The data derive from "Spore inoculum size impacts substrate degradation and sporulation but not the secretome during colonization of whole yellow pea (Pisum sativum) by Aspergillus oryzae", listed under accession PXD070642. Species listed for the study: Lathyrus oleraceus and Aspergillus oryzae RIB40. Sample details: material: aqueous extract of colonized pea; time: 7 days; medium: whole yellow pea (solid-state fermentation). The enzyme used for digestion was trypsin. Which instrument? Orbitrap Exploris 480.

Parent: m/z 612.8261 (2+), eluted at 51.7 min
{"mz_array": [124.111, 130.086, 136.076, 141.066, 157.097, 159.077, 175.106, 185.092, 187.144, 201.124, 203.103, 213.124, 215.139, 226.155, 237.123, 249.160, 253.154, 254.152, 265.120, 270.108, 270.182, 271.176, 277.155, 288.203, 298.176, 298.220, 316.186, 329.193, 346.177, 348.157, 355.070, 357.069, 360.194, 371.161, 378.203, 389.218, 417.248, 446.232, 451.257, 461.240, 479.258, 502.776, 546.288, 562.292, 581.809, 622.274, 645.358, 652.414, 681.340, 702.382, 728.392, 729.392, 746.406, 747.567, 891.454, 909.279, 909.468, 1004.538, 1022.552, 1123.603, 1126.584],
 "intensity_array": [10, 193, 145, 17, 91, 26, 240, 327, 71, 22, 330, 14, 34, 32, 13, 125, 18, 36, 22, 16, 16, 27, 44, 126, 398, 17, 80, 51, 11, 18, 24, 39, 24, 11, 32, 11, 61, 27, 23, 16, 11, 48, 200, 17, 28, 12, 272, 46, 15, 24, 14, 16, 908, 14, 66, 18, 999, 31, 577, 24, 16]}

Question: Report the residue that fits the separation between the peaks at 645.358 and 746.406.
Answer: The gap is 101.048, which matches threonine (T), residue mass 101.048.

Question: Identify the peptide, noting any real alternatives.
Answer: TTLYTVEELR
Conf.: 0.99

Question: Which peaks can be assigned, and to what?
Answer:
288.203,y2+
417.248,y3+
546.288,y4+
645.358,y5+
746.406,y6+
909.468,y7+
1022.552,y8+
1123.603,y9+
203.103,b2+
316.186,b3+
271.176,y2-NH3+
728.392,y6-H2O+
891.454,y7-H2O+
446.232,y7-H2O++
1004.538,y8-H2O+
502.776,y8-H2O++
185.092,b2-H2O+
298.176,b3-H2O+
461.240,b4-H2O+
175.106,a2+
187.144,internal TL-CO
201.124,internal TV
215.139,internal TL
237.123,internal YT-CO
249.160,internal LY-CO
265.120,internal YT
277.155,internal LY
360.194,internal TLY-H2O
378.203,internal TLY
136.076,imm(Y)

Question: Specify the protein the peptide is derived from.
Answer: DNA, SC003 (AO090003000346, Q2ULM8, Aspergillus oryzae), residues 144 to 153.

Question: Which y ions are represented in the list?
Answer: y2, y3, y4, y5, y6, y7, y8 and y9.

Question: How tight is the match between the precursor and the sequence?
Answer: The mass error is -1.7 ppm, as the calculated m/z is 612.8272.